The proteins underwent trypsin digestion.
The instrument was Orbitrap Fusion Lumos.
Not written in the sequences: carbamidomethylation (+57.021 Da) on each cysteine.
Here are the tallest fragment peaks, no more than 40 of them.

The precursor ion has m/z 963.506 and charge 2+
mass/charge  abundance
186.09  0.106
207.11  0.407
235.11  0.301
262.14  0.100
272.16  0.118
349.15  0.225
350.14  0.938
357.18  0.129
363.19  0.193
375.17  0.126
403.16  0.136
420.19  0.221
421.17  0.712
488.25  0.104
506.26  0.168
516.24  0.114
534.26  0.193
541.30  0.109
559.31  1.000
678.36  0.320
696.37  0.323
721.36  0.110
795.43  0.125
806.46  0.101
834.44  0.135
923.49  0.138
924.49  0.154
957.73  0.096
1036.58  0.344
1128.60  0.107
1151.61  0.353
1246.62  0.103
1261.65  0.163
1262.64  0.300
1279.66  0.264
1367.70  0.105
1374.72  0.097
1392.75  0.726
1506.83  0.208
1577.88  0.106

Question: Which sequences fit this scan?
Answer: SFN[Deamidated]AILQDIQVHPVTDK
Confidence: probable

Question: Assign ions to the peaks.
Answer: 207.11: a2, 235.11: b2, 262.14: y2, 350.14: b3, 357.18: int LQD, 363.19: y3, 403.16: b4-18, 421.17: b4, 506.26: a5, 516.24: b5-18, 534.26: b5, 541.30: y5-18, 559.31: y5, 678.36: y6-18, 696.37: y6, 795.43: y7, 923.49: y8, 924.49: y8 isotope, 1036.58: y9, 1151.61: y10, 1261.65: y11-18, 1262.64: y11-17, 1279.66: y11, 1367.70: b12, 1392.75: y12

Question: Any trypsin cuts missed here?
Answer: None.

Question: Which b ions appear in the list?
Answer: b2, b3, b4, b5 and b12.

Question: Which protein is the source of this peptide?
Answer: Large ribosomal subunit protein bL25 (rplY, A5FKV4), residues 69 to 85.